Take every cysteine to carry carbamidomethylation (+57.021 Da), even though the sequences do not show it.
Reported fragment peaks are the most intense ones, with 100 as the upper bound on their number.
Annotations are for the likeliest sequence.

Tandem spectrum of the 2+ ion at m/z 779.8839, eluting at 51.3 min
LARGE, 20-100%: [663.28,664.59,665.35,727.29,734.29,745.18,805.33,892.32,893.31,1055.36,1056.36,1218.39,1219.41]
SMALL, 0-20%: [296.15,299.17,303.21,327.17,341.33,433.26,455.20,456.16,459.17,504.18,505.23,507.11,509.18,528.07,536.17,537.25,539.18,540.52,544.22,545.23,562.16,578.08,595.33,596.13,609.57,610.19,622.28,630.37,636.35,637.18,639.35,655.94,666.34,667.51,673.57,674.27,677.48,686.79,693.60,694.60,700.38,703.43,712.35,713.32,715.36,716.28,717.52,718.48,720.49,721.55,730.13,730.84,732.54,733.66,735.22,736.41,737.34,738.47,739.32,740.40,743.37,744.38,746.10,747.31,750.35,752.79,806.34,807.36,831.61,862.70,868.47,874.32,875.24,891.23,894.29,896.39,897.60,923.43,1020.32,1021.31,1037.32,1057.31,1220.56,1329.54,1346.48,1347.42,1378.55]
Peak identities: 296.15 = y2 | 341.33 = b3 | 433.26 = y3 | 504.18 = b4 | 505.23 = b4 M+1 | 544.22 = y4-H2O | 545.23 = y4-NH3 | 562.16 = y4 | 639.35 = a5 | 663.28 = y5 | 673.57 = y11 2+ | 730.13 = y12 2+ | 734.29 = y6 | 735.22 = y6 M+1 | 805.33 = y7 | 806.34 = y7 M+1 | 874.32 = y8-H2O | 892.32 = y8 | 893.31 = y8 M+1 | 896.39 = b8 | 1037.32 = y9-H2O | 1055.36 = y9 | 1056.36 = y9 M+1 | 1218.39 = y10 | 1219.41 = y10 M+1 | 1329.54 = y11-NH3 | 1346.48 = y11 | 1347.42 = y11 M+1 | 1378.55 = b12
Leading candidate: VLQYYSAATEHDR[Label:13C(6)] (prob. 99%)
Mods: a heavy SILAC label on R13; Formula: C62[13C]6H101N19O23; Error: +0.9 ppm; From protein: Serine/threonine-protein kinase mTOR (MTOR, P42345); Stretches of unproven order: none

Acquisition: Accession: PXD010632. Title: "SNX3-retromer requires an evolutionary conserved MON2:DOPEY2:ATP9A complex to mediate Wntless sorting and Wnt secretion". Species: Homo sapiens. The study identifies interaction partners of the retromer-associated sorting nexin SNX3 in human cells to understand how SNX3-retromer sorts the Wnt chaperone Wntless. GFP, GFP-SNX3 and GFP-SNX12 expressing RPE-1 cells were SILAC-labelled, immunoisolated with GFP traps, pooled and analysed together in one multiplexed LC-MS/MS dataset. The sample: strain: RPE-1; material: cell lysate; extract: GFP nanotrap immunoprecipitation; silac channels: GFP (light), GFP-SNX3 (medium), GFP-SNX12 (heavy). The enzyme used for digestion was trypsin. Instrument: LTQ Orbitrap Velos, CID. Fragment tolerance: 0.5 m/z.